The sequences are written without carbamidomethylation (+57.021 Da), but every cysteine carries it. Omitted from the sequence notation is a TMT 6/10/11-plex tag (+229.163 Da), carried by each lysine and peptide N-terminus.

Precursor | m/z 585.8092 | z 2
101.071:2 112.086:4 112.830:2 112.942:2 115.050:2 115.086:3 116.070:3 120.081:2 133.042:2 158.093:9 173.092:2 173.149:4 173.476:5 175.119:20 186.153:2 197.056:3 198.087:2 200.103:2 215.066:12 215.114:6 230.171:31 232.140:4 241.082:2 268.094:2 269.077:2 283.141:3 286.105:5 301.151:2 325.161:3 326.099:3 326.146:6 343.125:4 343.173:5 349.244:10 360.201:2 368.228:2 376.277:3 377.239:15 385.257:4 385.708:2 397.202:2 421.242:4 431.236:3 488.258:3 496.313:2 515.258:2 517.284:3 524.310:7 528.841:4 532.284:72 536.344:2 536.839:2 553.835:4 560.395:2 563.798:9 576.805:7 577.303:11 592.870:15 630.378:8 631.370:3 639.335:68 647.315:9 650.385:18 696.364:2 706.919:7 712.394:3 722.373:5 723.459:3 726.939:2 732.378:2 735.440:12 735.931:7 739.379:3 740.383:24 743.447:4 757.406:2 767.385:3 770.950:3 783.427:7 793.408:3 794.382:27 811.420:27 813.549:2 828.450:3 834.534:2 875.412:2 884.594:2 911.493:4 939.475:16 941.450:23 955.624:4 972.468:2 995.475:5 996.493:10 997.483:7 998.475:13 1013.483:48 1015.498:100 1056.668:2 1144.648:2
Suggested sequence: FFDTAQGR
Confidence: firm, 99%
PTMs: only the fixed ones | Molecular formula: C50[13C]4H80N13[15N]O15 | Calculated monoisotopic mass: 1169.6032 Da | Share of listed intensity explained: 49% | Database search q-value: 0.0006 | Protein: Intraflagellar transport protein 80 (CHLRE_03g204150v5, A5Z0S9) | Organism: Chlamydomonas reinhardtii | Residues whose order the peaks leave open: none
Fragment matches: y1 at 175.119, y2 at 232.140, y3 at 360.201, y4 at 431.236, y5 at 532.284, y6 at 647.315, y7 at 794.382, b1 at 377.239, b2 at 524.310, b3 at 639.335, b4 at 740.383, b5 at 811.420, b6 at 939.475, b7 at 996.493, y1-NH3 at 158.093, y2-NH3 at 215.114, y3-NH3 at 343.173, y5-NH3 at 515.258, b4-H2O at 722.373, b5-H2O at 793.408, a1 at 349.244, a2 at 496.313, a5 at 783.427, precursor-H2O(2+) at 576.805, precursor-NH3(2+) at 577.303, TA internal at 173.092, AQ internal at 200.103, TAQ-H2O internal at 283.141, TAQ internal at 301.151, Q immonium at 101.071, R-NH3 immonium at 112.086, F immonium at 120.081, tag ion at 230.171

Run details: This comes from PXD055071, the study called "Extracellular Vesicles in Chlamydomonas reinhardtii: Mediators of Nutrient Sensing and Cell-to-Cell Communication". The specimen is from Chlamydomonas reinhardtii. Sample details: material: extracellular vesicles from culture medium. The enzyme used for digestion was trypsin. Acquired on Orbitrap Fusion with HCD.